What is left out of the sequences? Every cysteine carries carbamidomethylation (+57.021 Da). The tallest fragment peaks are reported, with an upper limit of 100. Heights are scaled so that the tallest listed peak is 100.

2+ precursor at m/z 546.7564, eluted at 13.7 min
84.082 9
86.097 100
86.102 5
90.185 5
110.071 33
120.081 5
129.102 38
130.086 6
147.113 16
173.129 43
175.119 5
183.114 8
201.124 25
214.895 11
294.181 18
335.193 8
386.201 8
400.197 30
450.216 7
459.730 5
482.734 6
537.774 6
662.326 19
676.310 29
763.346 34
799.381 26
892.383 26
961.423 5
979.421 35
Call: ISESPEDTSK [almost certain, 99%]
PTMs: none
Elemental formula: C44H73N11O21
Calculated mass: 1091.4982 Da
Explained intensity: 68%
Neutral mass: 1091.498 Da
Peaks accounted for: 84.08 (immonium K-NH3); 86.10 (immonium L/I); 129.10 (y1-H2O); 130.09 (y1-NH3); 147.11 (y1); 173.13 (a2); 183.11 (b2-H2O); 201.12 (b2); 335.19 (y3); 450.22 (y4); 676.31 (y6); 763.35 (y7); 892.38 (y8); 961.42 (y9-H2O); 979.42 (y9)

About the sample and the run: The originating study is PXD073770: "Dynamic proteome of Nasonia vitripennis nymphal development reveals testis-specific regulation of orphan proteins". Derived from Nasonia vitripennis. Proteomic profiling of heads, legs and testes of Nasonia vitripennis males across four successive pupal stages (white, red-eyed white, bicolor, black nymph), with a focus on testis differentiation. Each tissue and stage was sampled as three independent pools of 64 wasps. The digest was prepared with trypsin. Acquired on Q Exactive HF.